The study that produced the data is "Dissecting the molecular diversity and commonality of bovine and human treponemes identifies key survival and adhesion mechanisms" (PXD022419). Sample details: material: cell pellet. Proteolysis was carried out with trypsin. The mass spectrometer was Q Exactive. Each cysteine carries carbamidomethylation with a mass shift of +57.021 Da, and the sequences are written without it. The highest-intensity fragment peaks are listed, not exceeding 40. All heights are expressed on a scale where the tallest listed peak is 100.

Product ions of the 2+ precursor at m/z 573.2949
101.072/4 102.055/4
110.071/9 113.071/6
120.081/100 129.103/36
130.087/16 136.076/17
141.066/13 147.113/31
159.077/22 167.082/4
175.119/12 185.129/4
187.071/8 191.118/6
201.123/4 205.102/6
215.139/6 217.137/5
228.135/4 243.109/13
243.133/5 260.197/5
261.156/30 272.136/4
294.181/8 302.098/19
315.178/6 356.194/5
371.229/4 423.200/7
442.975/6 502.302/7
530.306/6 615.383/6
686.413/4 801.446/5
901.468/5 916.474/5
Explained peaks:
y1 147.113
y2 260.197
y4 502.302
y5 615.383
y6 686.413
y7 801.446
y8 916.474
b2 159.077
y1-H2O 129.103
y1-NH3 130.087
y3-NH3 371.229
b2-H2O 141.066
int ADD 302.098
int LNQ 356.194
imm(Q) 101.072
Candidate peptides:
  ASADDALNQIK	secure, 99%
PTMs: none
Mass error: +2.5 ppm
Intensity explained: 39%
Bond coverage: 8 of 10
Protein match: AAA-ATPase-like domain-containing protein (TPHV1_40173, A0A0B7H0A8)
Protein positions: 514-524
Residues the ladder does not order: A1-S2, N8-Q9